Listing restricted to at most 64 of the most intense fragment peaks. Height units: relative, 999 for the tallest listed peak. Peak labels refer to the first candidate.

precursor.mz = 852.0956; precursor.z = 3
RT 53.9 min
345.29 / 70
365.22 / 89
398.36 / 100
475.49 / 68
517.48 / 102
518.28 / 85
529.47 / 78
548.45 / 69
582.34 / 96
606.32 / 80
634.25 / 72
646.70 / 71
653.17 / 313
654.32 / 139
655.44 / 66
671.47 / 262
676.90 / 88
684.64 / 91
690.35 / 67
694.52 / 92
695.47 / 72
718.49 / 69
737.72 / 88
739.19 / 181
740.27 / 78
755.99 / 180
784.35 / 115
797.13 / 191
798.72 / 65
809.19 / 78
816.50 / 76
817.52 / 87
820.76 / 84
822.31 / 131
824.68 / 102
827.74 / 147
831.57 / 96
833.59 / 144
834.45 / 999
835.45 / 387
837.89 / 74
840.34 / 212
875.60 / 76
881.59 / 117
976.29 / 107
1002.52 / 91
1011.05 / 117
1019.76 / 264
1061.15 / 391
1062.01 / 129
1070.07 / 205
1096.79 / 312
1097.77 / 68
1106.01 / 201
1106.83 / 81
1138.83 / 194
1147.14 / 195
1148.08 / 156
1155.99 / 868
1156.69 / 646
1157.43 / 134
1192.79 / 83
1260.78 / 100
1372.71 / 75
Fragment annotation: 1155.99 b24^2; 1061.15 b22-H2O^2 or y22-H2O^2; 1096.79 b23-H2O^2; 1019.76 y21^2 or b21^2; 840.34 y17^2; 1070.07 y22^2 or b22^2; 1106.01 b23^2; 833.59 y9; 1157.43 y12; 784.35 y16^2; 976.29 b20^2; 517.48 y6 or b6; 1260.78 b14; 831.57 y17-H2O^2; 875.60 b10; 816.50 y9-NH3; 345.29 y4; 690.35 b15-H2O^2
Possible identities:
* SASAVTGTTVISQGHPVQTQSTATPAG [99%]
Formula: C106H176N32O41
Calculated monoisotopic mass: 2553.2671 Da
Precursor mass error: -0.8 ppm
Matched intensity: 34%
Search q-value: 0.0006
Source protein: Lipoprotein (MXAN_7199, Q1CWB1)
Location: 203-229
Taxon: Myxococcus xanthus
Termini: one end was not made by the enzyme

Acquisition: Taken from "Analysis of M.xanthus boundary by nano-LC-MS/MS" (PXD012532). Sample source (organism): Myxococcus xanthus DK 1622. Protein cleavage by trypsin. Which instrument and fragmentation? LTQ Orbitrap Velos and CID. Fragments were measured at unit resolution, so match them within 0.5 m/z.